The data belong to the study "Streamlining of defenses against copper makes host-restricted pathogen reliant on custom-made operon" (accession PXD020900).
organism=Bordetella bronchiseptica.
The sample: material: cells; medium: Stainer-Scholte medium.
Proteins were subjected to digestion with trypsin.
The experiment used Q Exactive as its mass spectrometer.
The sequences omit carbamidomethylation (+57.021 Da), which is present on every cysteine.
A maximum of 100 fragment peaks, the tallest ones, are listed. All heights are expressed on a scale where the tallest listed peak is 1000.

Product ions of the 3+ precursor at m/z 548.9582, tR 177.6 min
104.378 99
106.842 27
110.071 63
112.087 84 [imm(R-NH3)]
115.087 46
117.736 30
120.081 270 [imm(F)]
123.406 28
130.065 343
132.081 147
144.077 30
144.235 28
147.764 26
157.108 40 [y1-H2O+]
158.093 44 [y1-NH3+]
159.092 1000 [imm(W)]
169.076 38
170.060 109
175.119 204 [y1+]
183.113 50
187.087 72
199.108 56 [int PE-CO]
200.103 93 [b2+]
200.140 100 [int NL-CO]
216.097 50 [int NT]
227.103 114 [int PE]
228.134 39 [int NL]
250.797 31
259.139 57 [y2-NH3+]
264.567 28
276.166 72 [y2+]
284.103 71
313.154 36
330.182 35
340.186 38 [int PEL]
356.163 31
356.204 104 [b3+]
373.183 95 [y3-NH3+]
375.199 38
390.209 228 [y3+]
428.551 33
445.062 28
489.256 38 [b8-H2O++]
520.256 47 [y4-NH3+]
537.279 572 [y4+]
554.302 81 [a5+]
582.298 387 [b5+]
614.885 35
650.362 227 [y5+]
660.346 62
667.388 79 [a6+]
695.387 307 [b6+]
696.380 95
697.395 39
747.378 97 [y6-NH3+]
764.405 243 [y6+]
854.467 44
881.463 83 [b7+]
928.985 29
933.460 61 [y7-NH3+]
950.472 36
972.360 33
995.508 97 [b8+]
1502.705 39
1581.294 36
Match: AQRPELWNLFNTR
Assignment confidence: 99%
PTMs: none; Molecular formula: C74H113N23O20; Error: -0.3 ppm; Bonds covered: 10 of 12; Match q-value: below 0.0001; Protein: Sulfate adenylyltransferase subunit 2 (cysD, A0ABR4RA44); Residues: 162-174; Species: Bordetella bronchiseptica; Precursor neutral mass: 1643.853 Da